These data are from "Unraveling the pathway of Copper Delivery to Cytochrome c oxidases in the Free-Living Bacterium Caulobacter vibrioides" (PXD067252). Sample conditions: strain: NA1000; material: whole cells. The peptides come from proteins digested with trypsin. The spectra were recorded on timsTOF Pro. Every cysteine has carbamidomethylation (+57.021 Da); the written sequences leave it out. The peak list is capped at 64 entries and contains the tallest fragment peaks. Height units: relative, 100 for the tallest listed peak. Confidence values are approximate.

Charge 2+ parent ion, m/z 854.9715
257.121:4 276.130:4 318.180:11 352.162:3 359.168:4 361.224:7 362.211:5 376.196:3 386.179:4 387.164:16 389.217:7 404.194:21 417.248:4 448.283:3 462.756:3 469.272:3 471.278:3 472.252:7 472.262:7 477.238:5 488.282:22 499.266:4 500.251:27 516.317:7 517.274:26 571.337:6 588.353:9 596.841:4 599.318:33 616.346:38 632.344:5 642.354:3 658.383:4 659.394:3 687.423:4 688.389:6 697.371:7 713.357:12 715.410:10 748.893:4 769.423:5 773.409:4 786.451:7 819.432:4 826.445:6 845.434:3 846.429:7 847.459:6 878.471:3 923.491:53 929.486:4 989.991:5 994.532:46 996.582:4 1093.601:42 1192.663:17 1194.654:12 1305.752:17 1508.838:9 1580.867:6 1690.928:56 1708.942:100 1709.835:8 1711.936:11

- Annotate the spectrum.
  477.238 [y(4)] | 713.357 [y(6)] | 826.445 [y(7)] | 923.491 [y(8)] | 994.532 [y(9)] | 1093.601 [y(10)] | 1192.663 [y(11)] | 596.841 [y(11)²⁺] | 1305.752 [y(12)] | 1580.867 [y(15)] | 257.121 [b(3)] | 404.194 [b(4)] | 517.274 [b(5)] | 616.346 [b(6)] | 715.410 [b(7)] | 786.451 [b(8)] | 996.582 [b(10)] | 386.179 [b(4)-H2O] | 387.164 [b(4)-NH3] | 499.266 [b(5)-H2O] | 500.251 [b(5)-NH3] | 599.318 [b(6)-NH3] | 769.423 [b(8)-NH3] | 773.409 [b(15)-NH3²⁺] | 376.196 [a(4)] | 588.353 [a(6)] | 687.423 [a(7)] | 1708.942 [precursor] | 318.180 [internal GFL] | 352.162 [internal HVD] | 389.217 [internal AGFL] | 417.248 [internal GFLV]

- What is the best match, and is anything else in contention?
  QAGFLVVAPLHVDSQK
Match confidence: 99%

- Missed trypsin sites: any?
  Missed cleavages: none.